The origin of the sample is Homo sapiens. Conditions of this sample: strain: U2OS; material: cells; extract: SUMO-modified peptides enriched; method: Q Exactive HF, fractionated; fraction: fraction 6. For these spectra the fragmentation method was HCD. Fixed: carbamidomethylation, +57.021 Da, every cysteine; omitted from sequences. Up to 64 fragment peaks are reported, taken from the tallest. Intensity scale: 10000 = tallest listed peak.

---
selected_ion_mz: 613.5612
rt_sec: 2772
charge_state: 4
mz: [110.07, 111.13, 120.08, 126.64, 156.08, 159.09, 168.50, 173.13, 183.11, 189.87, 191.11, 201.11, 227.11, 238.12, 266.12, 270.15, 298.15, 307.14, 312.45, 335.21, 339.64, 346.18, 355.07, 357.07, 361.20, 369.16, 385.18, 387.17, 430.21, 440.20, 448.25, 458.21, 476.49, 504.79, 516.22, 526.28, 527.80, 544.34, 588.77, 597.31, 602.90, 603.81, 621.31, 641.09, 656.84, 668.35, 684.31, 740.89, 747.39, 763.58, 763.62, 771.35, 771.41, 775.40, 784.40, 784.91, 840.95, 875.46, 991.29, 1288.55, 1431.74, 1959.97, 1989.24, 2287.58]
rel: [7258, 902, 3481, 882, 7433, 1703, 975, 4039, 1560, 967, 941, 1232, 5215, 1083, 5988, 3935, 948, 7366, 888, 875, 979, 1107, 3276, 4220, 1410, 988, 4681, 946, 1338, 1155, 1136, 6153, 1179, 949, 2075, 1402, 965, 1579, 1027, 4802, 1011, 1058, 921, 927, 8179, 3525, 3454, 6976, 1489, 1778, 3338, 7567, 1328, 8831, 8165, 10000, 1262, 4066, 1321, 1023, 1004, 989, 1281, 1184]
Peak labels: 156.08 -> y1; 227.11 -> y2; 298.15 -> y3; 385.18 -> y4; 516.22 -> y5; 307.14 -> y6++; 684.31 -> y7; 771.35 -> y8; 266.12 -> b2; 526.28 -> b4; 597.31 -> b5; 668.35 -> b6; 656.84 -> b11++; 740.89 -> b13++; 784.40 -> b14++; 840.95 -> b15++; 361.20 -> b3-H2O; 775.40 -> b14-H2O++; 875.46 -> b16-H2O++; 387.17 -> internal-SAPM; 458.21 -> internal-PMSAA; 110.07 -> immonium H; 120.08 -> immonium F; 784.91 -> b14++ isotope
Putative peptide: HQLFAAPYRDLPASLSAPMSAAH (confidence 99%)
Modifications: none; Chemical formula: C110H167N31O31S; Calculated mass: 2450.2165 Da; Error: -0.3 ppm; Bond coverage: 15 of 22; Source protein: Atrophin-1 (ATN1, P54259); Precursor neutral mass: 2450.216 Da